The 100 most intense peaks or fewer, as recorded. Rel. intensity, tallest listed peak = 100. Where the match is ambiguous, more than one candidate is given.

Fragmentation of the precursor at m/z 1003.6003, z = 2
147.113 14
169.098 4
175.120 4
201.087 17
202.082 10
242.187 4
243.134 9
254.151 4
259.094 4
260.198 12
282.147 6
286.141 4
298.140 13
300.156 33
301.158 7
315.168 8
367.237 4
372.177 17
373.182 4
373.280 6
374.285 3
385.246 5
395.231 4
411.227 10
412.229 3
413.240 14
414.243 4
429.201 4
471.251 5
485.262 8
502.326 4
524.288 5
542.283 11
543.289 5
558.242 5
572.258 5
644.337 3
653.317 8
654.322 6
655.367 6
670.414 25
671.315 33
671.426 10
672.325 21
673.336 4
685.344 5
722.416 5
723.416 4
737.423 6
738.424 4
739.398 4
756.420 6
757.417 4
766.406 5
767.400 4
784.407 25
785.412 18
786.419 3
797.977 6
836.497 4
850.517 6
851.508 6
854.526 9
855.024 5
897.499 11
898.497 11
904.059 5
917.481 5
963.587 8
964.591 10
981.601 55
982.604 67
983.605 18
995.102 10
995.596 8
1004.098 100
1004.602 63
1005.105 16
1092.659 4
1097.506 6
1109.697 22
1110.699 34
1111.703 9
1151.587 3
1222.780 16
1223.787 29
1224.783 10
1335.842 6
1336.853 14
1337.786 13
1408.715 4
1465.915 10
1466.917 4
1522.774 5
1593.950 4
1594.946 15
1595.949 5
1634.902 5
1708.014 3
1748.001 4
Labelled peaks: y1 147.113 | int(PA) 169.098 | b2 201.087 | y2-H2O 242.187 | int(IE) 243.134 | int(EE) 259.094 | y2 260.198 | b3-H2O 282.147 | int(PAE) 298.140 | b3 300.156 | b3 iso1 301.158 | int(IEE) 372.177 | int(IEE) iso1 373.182 | y3 373.280 | y3 iso1 374.285 | a4 385.246 | b4-H2O 395.231 | int(LPAE) 411.227 | int(LPAE) iso1 412.229 | b4 413.240 | b4 iso1 414.243 | int(IEEI) 485.262 | y4 502.326 | b5 542.283 | b5 iso1 543.289 | b6-H2O 653.317 | b6-H2O iso1 654.322 | y6 670.414 | a7 756.420 | a7 iso1 757.417 | b7-H2O 766.406 | b7 784.407 | b7 iso1 785.412 | b7 iso2 786.419 | b8 897.499 | b8 iso1 898.497 | y9-H2O 963.587 | y9-H2O iso1 964.591 | y9 981.601 | y9 iso1 982.604 | y9 iso2 983.605 | y10-NH3 1092.659 | y10 1109.697 | y11 1222.780 | y14 1593.950
Top hit: EAVIEEIIKPTLPAELIK (almost certain)
PTMs: none
Chemical formula: C93H160N20O28
Calculated monoisotopic mass: 2005.1711 Da

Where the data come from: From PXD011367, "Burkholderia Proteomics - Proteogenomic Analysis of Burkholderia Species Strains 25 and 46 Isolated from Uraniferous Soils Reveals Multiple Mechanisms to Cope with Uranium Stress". The sample derives from Burkholderia sp. H5.7(2011). Conditions of this sample: strain: SRS-46; genome: SAMN08567954; material: cells; treatment: untreated (no uranium); dose: 0 µM uranium; time: 1 day; medium: 4 M medium with 0.04% yeast extract. Digest: trypsin. For these measurements the instrument was Q Exactive.